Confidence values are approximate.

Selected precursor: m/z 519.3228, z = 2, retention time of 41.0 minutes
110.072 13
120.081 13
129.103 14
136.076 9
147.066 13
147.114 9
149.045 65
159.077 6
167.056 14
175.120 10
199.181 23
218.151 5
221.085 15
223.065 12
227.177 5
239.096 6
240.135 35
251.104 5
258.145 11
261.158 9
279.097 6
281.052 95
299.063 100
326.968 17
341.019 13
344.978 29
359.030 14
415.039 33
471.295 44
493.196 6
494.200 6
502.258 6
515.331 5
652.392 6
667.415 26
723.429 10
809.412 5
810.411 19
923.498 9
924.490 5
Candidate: ASVIPVPLNK
Assignment confidence: 0.99
Other candidates: none
Formula: C48H84N12O13
Cleavages seen: 6 of 9
Taxon: Saccharomyces cerevisiae
Order not shown by the fragments: A1-S2, P5-V6, P7-L8
Interpreted peaks:
147.11 y(1)
261.16 y(2)
471.30 y(4)
667.42 y(6)
159.08 b(2)
258.15 b(3)
129.10 y(1)-H2O
240.14 b(3)-H2O

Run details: The sample is from Saccharomyces cerevisiae. The sample: material: mitochondria; genotype: fmp40 deletion; method: Orbitrap Exploris 480, DDA positive mode. Proteolytic enzyme: trypsin. Fragmentation used: HCD.